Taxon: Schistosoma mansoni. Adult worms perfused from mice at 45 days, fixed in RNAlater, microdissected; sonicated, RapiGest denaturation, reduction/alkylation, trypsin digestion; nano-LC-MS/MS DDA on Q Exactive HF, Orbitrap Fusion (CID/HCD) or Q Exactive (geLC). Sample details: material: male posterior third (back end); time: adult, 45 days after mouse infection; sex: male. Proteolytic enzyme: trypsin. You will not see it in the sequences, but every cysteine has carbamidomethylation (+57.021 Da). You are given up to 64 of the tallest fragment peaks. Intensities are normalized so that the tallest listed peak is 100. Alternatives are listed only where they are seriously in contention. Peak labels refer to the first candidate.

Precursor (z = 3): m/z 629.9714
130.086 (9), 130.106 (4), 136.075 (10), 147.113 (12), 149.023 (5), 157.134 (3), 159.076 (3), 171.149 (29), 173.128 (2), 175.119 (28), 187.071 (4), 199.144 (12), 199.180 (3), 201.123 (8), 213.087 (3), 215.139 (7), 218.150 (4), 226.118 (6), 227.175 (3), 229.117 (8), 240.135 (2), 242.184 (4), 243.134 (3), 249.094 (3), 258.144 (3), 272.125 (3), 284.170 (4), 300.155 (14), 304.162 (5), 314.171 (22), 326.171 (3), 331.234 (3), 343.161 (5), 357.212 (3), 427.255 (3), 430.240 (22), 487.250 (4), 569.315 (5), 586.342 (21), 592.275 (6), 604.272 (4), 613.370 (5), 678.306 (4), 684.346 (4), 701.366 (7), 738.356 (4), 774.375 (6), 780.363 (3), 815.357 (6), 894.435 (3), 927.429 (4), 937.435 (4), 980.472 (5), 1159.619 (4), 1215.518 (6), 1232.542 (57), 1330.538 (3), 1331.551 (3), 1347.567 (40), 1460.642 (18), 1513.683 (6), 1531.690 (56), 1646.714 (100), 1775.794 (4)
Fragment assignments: y1 = 175.119; y4 = 430.240; y5 = 586.342; y6 = 701.366; y10 = 1232.542; y11 = 1347.567; y12 = 1460.642; y13 = 1531.690; y14 = 1646.714; y15+++ = 592.275; b2 = 242.184; b3 = 357.212; y5-NH3 = 569.315; y6-NH3 = 684.346; y10-NH3 = 1215.518; y11-NH3 = 1330.538; y13-H2O = 1513.683; b8-NH3 = 927.429; int(AS) = 159.076; int(DA) = 187.071; int(ID-CO) = 201.123; int(ID) = 229.117; int(DAI) = 300.155; y11-NH3 13C = 1331.551
Best match: LKDAIDCQNEDRPASR [confident]
Elemental formula: C75H126N26O29S; Error: +1.0 ppm; Share of listed intensity explained: 66%; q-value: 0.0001; From protein: Eukaryotic translation initiation factor 3 subunit E (A0A3Q0KTK9); Protein positions: 191-206; Species: Schistosoma mansoni; Residues the ladder does not order: C7-E10, P13-S15